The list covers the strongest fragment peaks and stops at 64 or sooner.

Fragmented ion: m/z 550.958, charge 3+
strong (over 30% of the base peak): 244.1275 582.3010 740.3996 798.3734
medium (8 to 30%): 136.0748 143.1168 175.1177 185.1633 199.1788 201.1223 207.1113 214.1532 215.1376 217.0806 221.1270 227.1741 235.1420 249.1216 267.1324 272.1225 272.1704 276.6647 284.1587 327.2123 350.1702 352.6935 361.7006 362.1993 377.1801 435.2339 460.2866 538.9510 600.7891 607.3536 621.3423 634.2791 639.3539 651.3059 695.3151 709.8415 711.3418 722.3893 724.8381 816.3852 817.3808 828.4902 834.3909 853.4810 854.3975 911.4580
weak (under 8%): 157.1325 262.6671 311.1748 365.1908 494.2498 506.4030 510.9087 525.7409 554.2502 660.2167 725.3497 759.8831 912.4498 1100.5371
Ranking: {"(+57.02)-RIPQSTLSEFYPR": 0.70}
Neutral mass: 1649.852 Da
Interpreted peaks: y6 at 798.3734; b6 at 740.3996; y4 at 582.3010; y5 at 711.3418; b6-H2O at 722.3893; immonium Y at 136.0748; y7 at 911.4580; y2 at 272.1704; y1 at 175.1177; b2 at 327.2123; b7 at 853.4810; b5-H2O at 621.3423; b4^2+ at 276.6647; y3 at 435.2339; b6-H2O^2+ at 361.7006; b5 at 639.3539; int. SE at 217.0806; int. LS at 201.1223; int. TL at 215.1376; b5-H2O^2+ at 311.1748

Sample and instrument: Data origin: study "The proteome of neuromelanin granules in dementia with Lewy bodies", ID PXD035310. Sample species: Homo sapiens. Proteolytic enzyme: trypsin. The instrument was Orbitrap Fusion Lumos, and the fragmentation method was HCD.